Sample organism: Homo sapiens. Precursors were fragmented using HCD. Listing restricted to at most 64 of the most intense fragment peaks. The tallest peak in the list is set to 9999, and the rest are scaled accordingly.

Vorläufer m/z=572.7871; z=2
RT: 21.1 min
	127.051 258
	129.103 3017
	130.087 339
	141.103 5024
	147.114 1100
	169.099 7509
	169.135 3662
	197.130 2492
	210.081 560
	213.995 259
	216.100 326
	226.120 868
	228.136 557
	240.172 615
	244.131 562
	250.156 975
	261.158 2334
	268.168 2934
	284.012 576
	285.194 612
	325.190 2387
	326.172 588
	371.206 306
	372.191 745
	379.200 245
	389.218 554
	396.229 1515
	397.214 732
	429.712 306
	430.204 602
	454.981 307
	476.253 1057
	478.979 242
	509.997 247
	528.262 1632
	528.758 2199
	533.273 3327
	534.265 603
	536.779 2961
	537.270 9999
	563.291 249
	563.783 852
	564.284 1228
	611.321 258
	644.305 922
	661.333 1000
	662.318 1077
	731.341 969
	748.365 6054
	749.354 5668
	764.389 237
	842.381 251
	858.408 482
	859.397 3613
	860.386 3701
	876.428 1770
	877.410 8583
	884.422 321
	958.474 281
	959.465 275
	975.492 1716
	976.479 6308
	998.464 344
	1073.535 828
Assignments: [(147.114, "y1 +K"), (261.158, "y2 +N"), (389.218, "y3 +Q"), (476.253, "y4 +S"), (533.273, "y5 +G"), (662.318, "y6 +Q[Deamidated]"), (749.354, "y7 +S"), (877.410, "y8 +Q"), (976.479, "y9 +V"), (1073.535, "y10 +P"), (537.270, "y10^2"), (169.099, "b2 +AP"), (268.168, "b3 +V"), (396.229, "b4 +Q"), (884.422, "b9"), (998.464, "b10 +N"), (129.103, "y1-H2O"), (130.087, "y1-NH3"), (244.131, "y2-NH3"), (371.206, "y3-H2O"), (372.191, "y3-NH3"), (644.305, "y6-H2O"), (731.341, "y7-H2O"), (859.397, "y8-H2O"), (860.386, "y8-NH3"), (430.204, "y8-H2O^2"), (958.474, "y9-H2O"), (528.262, "y10-H2O^2"), (528.758, "y10-NH3^2"), (250.156, "b3-H2O"), (379.200, "b4-NH3"), (141.103, "a2"), (240.172, "a3"), (563.783, "p-H2O^2"), (169.135, "PV-CO internal"), (197.130, "PV internal"), (216.100, "QS internal"), (228.136, "VQ internal"), (325.190, "PVQ internal")]
What it could be:
* APVQSQ[Deamidated]GSQNK	more likely than not
* APVQ[Deamidated]SQGSQNK	less likely
Protein match: Ectonucleotide pyrophosphatase/phosphodiesterase family member 7 (ENPP7, Q6UWV6)
Residues: 22-32